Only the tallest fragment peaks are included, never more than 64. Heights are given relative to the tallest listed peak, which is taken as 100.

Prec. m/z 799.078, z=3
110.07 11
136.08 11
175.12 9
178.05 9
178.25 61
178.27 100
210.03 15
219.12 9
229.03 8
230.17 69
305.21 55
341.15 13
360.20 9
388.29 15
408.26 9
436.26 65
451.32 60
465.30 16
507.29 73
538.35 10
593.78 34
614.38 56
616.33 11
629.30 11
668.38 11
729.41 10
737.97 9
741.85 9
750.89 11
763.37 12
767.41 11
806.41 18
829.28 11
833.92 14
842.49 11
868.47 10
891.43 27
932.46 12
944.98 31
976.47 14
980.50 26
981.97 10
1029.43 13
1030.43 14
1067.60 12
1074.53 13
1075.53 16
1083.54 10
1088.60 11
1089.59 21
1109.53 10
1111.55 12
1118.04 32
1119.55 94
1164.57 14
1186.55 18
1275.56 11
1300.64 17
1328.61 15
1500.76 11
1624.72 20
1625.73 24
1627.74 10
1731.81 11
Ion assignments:
Y immonium: 136.08
whole tag: 305.21
a1: 408.26
b1: 436.26
y1: 451.32
b2: 507.29
y2: 614.38
y3: 729.41
y12^2+: 750.89
b4: 767.41
y13-NH3^2+: 806.41
y4: 842.49
y15^2+: 944.98
y16^2+: 980.50
y7: 1067.60
b8: 1186.55
a10: 1300.64
b10: 1328.61
y12: 1500.76
Potential peptides:
1. [+304.2071]-MAPYQGPDAAPGALDYK[+304.2071] + a sodium ion in place of a proton (+21.982 Da) (site open) | good, 90%
Protein: Alpha-actinin-4 (Actn4, P57780)

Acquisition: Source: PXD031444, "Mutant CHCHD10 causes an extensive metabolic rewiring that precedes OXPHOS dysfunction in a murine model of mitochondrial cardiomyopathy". Source organism: Mus musculus. Sample details: material: heart. Proteolysis: trypsin. Spectra were recorded on Orbitrap Fusion Lumos using HCD fragmentation.